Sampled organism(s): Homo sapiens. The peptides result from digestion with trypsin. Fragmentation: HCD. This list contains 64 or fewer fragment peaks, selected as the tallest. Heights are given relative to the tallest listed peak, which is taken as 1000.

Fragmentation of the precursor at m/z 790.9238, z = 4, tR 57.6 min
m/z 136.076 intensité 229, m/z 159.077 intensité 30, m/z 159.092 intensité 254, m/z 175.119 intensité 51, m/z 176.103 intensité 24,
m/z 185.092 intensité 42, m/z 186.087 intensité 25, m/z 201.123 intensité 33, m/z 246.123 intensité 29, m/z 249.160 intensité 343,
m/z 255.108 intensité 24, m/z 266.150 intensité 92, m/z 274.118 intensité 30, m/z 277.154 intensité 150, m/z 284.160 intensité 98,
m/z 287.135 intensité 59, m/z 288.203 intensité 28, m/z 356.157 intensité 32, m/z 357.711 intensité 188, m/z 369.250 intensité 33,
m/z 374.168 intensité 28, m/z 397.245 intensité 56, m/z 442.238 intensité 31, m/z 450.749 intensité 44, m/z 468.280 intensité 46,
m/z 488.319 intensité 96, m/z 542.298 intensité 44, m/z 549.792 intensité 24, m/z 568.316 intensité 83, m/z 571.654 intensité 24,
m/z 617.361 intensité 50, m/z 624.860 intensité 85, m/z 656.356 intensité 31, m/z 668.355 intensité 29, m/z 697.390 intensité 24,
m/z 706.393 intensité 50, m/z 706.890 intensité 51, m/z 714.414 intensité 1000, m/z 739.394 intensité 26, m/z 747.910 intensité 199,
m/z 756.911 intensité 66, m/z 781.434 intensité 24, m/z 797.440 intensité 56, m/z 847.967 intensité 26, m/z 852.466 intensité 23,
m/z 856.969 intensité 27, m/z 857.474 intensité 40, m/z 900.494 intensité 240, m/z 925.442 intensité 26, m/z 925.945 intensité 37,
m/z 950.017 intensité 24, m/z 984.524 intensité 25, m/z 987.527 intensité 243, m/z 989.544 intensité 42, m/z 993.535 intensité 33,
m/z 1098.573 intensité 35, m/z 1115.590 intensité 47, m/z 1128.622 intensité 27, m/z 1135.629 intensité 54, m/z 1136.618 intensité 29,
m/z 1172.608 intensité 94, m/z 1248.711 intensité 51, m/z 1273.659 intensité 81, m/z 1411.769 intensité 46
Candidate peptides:
1. YLPSVIAGAAFHLALYTVTGQSWPESLIR (fairly confident)
Formula: C149H226N36O40
Theoretical neutral mass: 3159.6757 Da
Error: -3.0 ppm
Explained intensity: 76%
Bonds covered: 12 of 28
Source protein: Cyclin-A2 (CCNA2, P20248)
Protein positions: 350-378
Stretches of unproven order: Y1-L2, P3-A14, L15-V18, S26-L27
Interpreted peaks:
175.12 → y1 +R
288.20 → y2 +I
488.32 → y4 +SL
617.36 → y5 +E
714.41 → y6 +P
357.71 → y6^2+
900.49 → y7 +W
450.75 → y7^2+
987.53 → y8 +S
1115.59 → y9 +Q
1172.61 → y10 +G
1273.66 → y11 +T
277.15 → b2 +YL
1411.77 → b14
706.39 → b14^2+
697.39 → y6-17
442.24 → y7-17^2+
542.30 → b5-18
249.16 → a2
159.08 → internal-TG
185.09 → internal-PS
186.09 → internal-GQ
201.12 → internal-TV
246.12 → internal-SW-28
266.15 → internal-PSV-18
274.12 → internal-SW
284.16 → internal-PSV
287.14 → internal-TGQ
374.17 → internal-TGQS
397.25 → internal-LPSV
468.28 → internal-PSVIA
136.08 → immonium Y
159.09 → immonium W
706.89 → b14^2+ M+1